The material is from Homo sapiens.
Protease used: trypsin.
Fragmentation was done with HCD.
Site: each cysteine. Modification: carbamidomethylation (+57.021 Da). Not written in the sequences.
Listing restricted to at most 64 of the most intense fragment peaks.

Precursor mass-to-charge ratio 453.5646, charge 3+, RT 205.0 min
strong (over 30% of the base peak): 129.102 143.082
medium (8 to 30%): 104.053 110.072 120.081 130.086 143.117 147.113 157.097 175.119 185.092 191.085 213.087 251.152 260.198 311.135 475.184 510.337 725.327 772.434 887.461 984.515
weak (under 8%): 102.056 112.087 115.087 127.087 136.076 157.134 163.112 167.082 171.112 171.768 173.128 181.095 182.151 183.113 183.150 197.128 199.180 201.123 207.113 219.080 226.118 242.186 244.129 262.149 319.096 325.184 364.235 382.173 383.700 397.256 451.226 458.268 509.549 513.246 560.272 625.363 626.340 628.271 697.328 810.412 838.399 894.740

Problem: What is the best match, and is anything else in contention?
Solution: [Carbamyl]-ISMPDFDLHLK 99%

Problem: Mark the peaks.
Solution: 104.053 M immonium, 110.072 H immonium, 120.081 F immonium, 129.102 a1, 130.086 y1-17, 147.113 y1, 157.097 b1, 185.092 int(PD-28), 191.085 int(SM-28), 213.087 int(PD), 219.080 int(SM), 226.118 b2-18, 242.186 y2-18, 244.129 b2, 251.152 int(LH), 260.198 y2, 364.235 int(LHL), 397.256 y3, 475.184 int(PDFD), 510.337 y4, 513.246 int(FDLH), 625.363 y5, 725.327 int(PDFDLH), 772.434 y6, 887.461 y7, 984.515 y8

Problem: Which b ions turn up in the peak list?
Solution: b1 and b2.

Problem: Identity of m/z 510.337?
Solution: Assignment for m/z 510.337: y4, i.e. the last 4 residues (LHLK), charge 1+.

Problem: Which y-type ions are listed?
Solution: y1, y2, y3, y4, y5, y6, y7 and y8.

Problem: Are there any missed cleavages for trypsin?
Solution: Zero missed sites.